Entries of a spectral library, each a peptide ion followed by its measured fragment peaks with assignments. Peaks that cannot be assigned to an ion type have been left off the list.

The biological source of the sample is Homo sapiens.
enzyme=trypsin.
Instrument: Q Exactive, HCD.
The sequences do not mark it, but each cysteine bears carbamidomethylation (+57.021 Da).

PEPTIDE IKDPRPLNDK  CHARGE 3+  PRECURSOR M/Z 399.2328
84.081 50 K-NH3 immonium
86.097 42 L/I immonium
88.040 3 D immonium
101.108 3 K immonium
112.087 3 R-NH3 immonium
129.102 98 y1-H2O
130.087 18 y1-NH3
147.113 26 y1
242.186 10 b2
244.130 14 y2-H2O
254.161 18 int PR
262.140 6 y2
339.206 4 b3-H2O
357.214 23 b3
411.236 6 y7-H2O²⁺
411.729 8 y7-NH3²⁺
420.240 100 y7²⁺
578.341 7 int PRPLN
586.318 9 y5
693.367 15 int PRPLND
839.472 11 y7
Confidence: firm

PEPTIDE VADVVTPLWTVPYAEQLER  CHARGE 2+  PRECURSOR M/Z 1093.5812
159.091 6 W immonium
171.113 4 b2
175.119 7 y1
187.107 6 int DV-CO
201.123 7 int VT
215.103 4 int DV
286.140 40 b3
298.176 4 int VTP
300.191 6 int VVT
312.190 4 int TPL
357.214 18 a4
385.209 31 b4
484.280 5 b5
545.304 5 y4
567.311 7 b6-H2O
585.327 4 b6
597.336 6 int PLWTV
988.473 6 y8-NH3
1005.499 45 y8
1104.568 13 y9
1205.615 27 y10
1391.696 20 y11
1504.764 6 y12
1601.836 100 y13
1702.889 26 y14
1801.955 12 y15
Confidence: firm

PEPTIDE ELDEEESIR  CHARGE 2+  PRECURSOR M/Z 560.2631
84.045 18 E-H2O immonium
86.097 100 L/I immonium
102.056 57 a1
175.119 62 y1
201.124 15 int SI
215.139 77 a2
217.082 27 int ES
225.123 26 b2-H2O
243.133 14 b2
245.077 33 int DE
340.152 18 b3-H2O
375.235 28 y3
504.277 46 y4
633.319 60 y5
762.363 28 y6
877.388 68 y7
Confidence: firm

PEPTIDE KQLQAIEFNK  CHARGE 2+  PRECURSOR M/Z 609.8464
86.097 19 L/I immonium
87.056 5 N immonium
101.072 11 Q immonium
101.108 8 a1
102.056 5 E immonium
120.081 16 F immonium
129.103 100 y1-H2O
130.086 10 y1-NH3
147.113 22 y1
157.134 5 int AI-CO
185.129 3 int AI
239.151 12 b2-H2O
240.134 17 b2-NH3
242.150 9 int QL
244.130 9 y2-NH3
257.161 6 b2
261.156 19 y2
313.187 13 int LQA
314.171 3 int AIE
352.236 3 b3-H2O
353.221 3 b3-NH3
370.247 5 b3
408.225 13 y3
519.258 4 y4-H2O
537.261 15 y4
569.341 5 b5
601.334 7 parent-NH3²⁺
650.352 4 y5
682.424 5 b6
721.386 12 y6
811.469 6 b7
832.421 6 y7-NH3
849.444 8 y7
958.529 5 b8
962.530 19 y8
1073.556 7 y9-NH3
1090.593 10 y9
Confidence: firm